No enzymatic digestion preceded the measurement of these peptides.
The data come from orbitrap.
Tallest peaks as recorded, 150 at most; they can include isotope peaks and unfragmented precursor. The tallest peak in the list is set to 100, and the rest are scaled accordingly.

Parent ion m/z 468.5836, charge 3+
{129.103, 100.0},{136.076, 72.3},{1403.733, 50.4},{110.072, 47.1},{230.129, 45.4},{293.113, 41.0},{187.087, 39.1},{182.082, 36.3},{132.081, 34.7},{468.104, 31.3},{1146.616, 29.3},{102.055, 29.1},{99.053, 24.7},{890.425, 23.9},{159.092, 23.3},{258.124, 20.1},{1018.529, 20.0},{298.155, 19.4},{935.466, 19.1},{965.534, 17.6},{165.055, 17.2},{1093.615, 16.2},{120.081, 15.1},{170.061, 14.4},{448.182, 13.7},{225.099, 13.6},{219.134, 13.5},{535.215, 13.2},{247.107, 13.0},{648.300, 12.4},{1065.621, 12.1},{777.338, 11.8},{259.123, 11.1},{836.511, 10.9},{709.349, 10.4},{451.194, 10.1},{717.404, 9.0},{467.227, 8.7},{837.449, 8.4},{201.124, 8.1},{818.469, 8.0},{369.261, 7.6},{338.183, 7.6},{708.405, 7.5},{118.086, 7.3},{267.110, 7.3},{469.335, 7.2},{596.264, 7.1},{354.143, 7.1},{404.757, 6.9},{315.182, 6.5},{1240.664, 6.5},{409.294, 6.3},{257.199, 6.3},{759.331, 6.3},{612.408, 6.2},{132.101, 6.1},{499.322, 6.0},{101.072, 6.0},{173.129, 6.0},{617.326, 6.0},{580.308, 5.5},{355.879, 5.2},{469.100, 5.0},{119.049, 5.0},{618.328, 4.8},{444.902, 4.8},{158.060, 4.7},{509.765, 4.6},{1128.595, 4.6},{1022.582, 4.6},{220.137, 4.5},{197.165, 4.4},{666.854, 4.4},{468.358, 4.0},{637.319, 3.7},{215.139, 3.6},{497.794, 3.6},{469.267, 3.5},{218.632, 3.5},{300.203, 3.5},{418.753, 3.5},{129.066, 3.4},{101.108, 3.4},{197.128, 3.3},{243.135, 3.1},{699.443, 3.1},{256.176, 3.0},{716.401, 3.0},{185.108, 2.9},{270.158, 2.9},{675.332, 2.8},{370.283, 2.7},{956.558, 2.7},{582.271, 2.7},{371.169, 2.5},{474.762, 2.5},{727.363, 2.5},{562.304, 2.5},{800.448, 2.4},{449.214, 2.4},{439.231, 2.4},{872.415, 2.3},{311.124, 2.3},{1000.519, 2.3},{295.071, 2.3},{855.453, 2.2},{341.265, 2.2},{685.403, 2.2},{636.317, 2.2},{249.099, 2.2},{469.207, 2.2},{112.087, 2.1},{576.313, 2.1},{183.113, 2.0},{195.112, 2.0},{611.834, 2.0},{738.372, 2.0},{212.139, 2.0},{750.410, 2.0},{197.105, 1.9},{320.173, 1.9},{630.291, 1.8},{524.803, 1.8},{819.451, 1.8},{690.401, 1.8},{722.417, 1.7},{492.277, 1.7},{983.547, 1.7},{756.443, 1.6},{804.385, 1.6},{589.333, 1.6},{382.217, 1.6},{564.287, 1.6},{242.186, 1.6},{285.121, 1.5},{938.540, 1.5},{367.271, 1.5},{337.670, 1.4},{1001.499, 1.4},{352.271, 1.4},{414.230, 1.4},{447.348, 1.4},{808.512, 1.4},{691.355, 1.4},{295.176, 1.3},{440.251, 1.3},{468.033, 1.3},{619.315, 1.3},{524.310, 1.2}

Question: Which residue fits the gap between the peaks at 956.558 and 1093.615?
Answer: The step is 137.057; histidine (H) has residue mass 137.059 and matches it.

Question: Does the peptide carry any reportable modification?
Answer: No reportable modification.

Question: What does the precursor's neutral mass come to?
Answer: Mass (neutral) 1402.729 Da, computed as (m/z − 1.00728) × 3.

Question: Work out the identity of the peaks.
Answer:
Imm-K: 101.108
Imm-E: 102.055
Imm-H: 110.072
Imm-Y: 136.076
Imm-W: 159.092
y1: 182.082
a2: 230.129
b2: 258.124
y2-18: 293.113
y2: 311.124
int. LSH-18: 320.173
int. LSH: 338.183
int. SHE: 354.143
int. KKL: 370.283
y10^3: 444.902
y3: 448.182
int. ELSH: 467.227
int. KKLE: 499.322
y8^2: 509.765
y4: 535.215
b10^2: 611.834
y5-18: 630.291
y5: 648.300
y10^2: 666.854
b6: 756.443
y6-18: 759.331
y6: 777.338
y7-18: 872.415
y7: 890.425
b8-18: 938.540
b8: 956.558
y8-18: 1000.519
y8-17: 1001.499
y8: 1018.529
a9: 1065.621
b9: 1093.615
y9: 1146.616
precursor: 1403.733

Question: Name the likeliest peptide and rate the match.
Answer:
- AWKKLELSHEY (confidence 0.99)